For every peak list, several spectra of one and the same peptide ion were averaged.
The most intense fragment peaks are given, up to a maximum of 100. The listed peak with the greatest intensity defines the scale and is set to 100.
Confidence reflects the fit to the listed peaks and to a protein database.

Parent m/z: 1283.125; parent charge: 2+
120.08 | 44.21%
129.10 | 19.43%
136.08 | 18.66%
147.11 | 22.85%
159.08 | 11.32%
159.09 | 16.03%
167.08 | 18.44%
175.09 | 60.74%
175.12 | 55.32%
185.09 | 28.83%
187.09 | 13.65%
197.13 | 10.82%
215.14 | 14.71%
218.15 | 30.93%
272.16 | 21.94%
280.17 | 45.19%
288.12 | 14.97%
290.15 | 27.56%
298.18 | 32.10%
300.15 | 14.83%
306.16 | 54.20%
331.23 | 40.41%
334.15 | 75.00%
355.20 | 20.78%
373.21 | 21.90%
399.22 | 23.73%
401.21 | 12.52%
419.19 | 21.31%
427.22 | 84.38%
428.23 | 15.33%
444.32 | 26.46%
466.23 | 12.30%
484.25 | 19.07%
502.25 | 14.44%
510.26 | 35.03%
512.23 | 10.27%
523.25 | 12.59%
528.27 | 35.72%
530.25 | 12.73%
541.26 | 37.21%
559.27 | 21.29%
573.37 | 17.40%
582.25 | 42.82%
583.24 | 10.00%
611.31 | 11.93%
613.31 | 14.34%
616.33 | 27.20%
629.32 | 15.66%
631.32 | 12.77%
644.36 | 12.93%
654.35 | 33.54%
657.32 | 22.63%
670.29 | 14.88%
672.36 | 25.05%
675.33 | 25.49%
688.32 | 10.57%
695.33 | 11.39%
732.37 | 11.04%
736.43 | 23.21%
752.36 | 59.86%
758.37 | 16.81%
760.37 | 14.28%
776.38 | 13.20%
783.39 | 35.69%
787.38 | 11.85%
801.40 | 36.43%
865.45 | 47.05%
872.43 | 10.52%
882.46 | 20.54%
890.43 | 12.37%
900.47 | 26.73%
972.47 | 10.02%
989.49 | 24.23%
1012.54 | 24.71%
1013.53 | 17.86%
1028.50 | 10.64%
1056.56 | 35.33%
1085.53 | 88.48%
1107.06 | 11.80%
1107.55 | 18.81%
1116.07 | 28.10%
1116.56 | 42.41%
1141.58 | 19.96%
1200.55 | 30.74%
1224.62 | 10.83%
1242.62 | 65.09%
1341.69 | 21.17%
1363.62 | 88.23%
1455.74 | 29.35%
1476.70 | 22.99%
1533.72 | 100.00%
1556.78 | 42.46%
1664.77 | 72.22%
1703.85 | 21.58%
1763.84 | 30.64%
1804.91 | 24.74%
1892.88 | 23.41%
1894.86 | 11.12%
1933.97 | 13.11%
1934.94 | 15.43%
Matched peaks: 427.22 = int. PSLE, 334.15 = b2, 1242.62 = y10, 306.16 = a2, 865.45 = y7, 280.17 = int. PSL-H2O, 120.08 = imm. F, 1116.56 = y19^2, 331.23 = y3, 528.27 = int. PSLET, 298.18 = int. PSL, 218.15 = y2, 444.32 = y4, 675.33 = int. PSLETF, 1012.54 = y8, 736.43 = y6, 147.11 = y1, 1341.69 = y11, 1141.58 = y9, 129.10 = y1-H2O, 1107.55 = y19-H2O^2, 136.08 = imm. Y, 1013.53 = y8 13C, 573.37 = y5, 159.09 = imm. W, 1934.94 = y16, 428.23 = int. PSLE 13C, 613.31 = b5-H2O, 760.37 = b6, 631.32 = b5, 732.37 = a6, 1224.62 = y10-H2O
Interpretation: FWPSLETFTN(deam)VTEFEYEILAK [high, 99%]
Modifications: deamidation on N10 | Calculated monoisotopic mass: 2564.2363 Da | Share of listed intensity explained: 35% | Backbone bonds with an ion: 14 of 20 | Species: Escherichia coli

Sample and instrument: Origin (species): Escherichia coli. The peptide ions were fragmented by HCD.